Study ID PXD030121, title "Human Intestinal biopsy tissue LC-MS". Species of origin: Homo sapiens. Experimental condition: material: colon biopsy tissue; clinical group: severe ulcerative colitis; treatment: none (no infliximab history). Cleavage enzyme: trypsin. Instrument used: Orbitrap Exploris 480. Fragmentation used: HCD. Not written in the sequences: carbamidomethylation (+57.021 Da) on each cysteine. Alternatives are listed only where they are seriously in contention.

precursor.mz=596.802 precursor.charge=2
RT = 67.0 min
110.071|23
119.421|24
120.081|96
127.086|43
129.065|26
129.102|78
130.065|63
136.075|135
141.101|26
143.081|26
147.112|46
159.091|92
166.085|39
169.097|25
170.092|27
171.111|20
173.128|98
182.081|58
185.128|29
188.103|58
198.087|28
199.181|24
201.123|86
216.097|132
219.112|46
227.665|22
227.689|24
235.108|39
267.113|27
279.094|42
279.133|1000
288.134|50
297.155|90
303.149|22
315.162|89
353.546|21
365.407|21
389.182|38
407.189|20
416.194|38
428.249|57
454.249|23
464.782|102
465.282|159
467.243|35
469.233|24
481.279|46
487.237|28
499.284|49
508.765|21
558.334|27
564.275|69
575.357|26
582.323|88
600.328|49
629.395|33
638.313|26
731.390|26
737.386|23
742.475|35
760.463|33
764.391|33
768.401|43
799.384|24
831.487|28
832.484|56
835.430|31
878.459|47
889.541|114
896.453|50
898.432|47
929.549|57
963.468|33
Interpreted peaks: 182.08 -> y1; 279.13 -> y2; 407.19 -> y3; 216.10 -> b2; 315.16 -> b3; 428.25 -> b4; 499.28 -> b5; 600.33 -> b6; 389.18 -> y3-H2O; 198.09 -> b2-H2O; 297.16 -> b3-H2O; 481.28 -> b5-H2O; 582.32 -> b6-H2O; 768.40 -> b7-H2O; 896.45 -> b8-H2O; 188.10 -> a2; 173.13 -> TV-CO internal; 185.13 -> LA internal; 201.12 -> TV internal; 288.13 -> TW internal; 136.08 -> Imm-Y; 159.09 -> Imm-W
Peptide call: NTVLATWQPY
Confidence: 0.99
Mods: none
Elemental formula: C56H81N13O16
Monoisotopic mass: 1191.5924 Da
Share of listed intensity explained: 54%
Bond coverage: 8 of 9
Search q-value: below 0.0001
Protein: Eukaryotic translation initiation factor 2A (EIF2A, Q9BY44)
Peptide ends: one end was not made by the enzyme
Stretches of unproven order: N1-T2